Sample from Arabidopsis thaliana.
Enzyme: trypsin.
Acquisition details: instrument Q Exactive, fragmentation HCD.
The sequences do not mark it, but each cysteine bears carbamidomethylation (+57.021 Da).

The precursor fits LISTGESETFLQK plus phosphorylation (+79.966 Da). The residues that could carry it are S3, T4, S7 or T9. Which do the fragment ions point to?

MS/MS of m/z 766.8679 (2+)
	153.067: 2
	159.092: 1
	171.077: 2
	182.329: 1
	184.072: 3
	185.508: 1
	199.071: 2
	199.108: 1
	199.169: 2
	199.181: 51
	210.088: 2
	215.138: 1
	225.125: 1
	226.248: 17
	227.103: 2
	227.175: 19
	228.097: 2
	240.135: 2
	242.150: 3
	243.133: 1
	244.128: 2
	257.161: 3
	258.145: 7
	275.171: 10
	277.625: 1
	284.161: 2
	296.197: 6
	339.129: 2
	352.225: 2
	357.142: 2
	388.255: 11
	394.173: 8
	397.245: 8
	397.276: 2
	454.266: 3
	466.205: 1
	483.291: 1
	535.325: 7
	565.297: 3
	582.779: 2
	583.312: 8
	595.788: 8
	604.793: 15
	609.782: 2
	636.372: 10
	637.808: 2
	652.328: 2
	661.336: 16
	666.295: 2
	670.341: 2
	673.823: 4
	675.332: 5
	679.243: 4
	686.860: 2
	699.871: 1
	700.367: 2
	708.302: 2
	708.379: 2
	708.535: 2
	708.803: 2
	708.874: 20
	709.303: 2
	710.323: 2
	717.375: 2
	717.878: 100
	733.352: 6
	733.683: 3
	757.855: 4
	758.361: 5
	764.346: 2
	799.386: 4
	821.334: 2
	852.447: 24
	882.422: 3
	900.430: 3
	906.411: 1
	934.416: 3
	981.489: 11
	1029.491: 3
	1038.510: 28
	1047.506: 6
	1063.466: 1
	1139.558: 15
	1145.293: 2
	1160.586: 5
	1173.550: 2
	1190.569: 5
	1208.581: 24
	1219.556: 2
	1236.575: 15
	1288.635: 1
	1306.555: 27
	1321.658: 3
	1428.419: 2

It sits on S3: LIS[+79.9663]TGESETFLQK. The ions b3 at 394.173 and y10 at 1139.558 fit S3 and not T4. S3 accounts for y7 at 852.447, y9 at 1038.510 and y10 at 1139.558, which S7 cannot do. Compatible with y7 at 852.447, y9 at 1038.510 and y10 at 1139.558: S3. Not compatible: T9.

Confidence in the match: 0.99
Fragment assignments:
y2 +QK: 275.171
y3 +L: 388.255
y4 +F: 535.325
y5 +T: 636.372
y7 +SE: 852.447
y8 +E: 981.489
y9 +G: 1038.510
y10 +T: 1139.558
y11 +S[+79.9663]: 1306.555
y12²⁺ +I: 710.323
b2 +LI: 227.175
b3 +S[+79.9663]: 394.173
y2-H2O: 257.161
y2-NH3: 258.145
y11-H3PO4: 1208.581
y11-H3PO4²⁺: 604.793
y12-H3PO4: 1321.658
y12-H3PO4²⁺: 661.336
b3-H3PO4: 296.197
b4-H3PO4: 397.245
b5-H3PO4: 454.266
b6-H3PO4: 583.312
b7-H3PO4: 670.341
b8-H3PO4: 799.386
b9-H3PO4: 900.430
b10-H3PO4: 1047.506
b11-H3PO4: 1160.586
b12-H3PO4: 1288.635
a2: 199.181
prec-H3PO4²⁺: 717.878
prec-H2O²⁺: 757.855
internal LQ: 242.150
prec-H2O²⁺ 13C: 758.361